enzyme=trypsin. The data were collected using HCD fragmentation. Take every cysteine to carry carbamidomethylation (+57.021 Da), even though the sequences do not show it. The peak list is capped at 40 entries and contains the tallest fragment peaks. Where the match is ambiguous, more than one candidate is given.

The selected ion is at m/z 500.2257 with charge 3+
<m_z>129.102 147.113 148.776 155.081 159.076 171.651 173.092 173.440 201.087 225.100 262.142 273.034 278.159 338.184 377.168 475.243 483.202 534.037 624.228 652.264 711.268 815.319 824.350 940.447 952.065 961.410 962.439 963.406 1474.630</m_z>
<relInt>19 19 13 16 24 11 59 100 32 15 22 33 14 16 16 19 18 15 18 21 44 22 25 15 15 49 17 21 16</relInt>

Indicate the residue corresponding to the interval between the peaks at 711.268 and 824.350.
The interval measures 113.082 and matches leucine or isoleucine (L/I), residue mass 113.084.

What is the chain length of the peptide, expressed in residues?
A total of 13 residues.

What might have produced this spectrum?
AEISHHISSCDDK
Assignment confidence: 0.99
Also possible: nothing close

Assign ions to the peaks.
147.11 [y1]; 262.14 [y2]; 377.17 [y3]; 624.23 [y5]; 711.27 [y6]; 824.35 [y7]; 961.41 [y8]; 201.09 [b2]; 129.10 [y1-H2O]; 173.09 [a2]; 338.18 [ISH internal]; 475.24 [ISHH internal]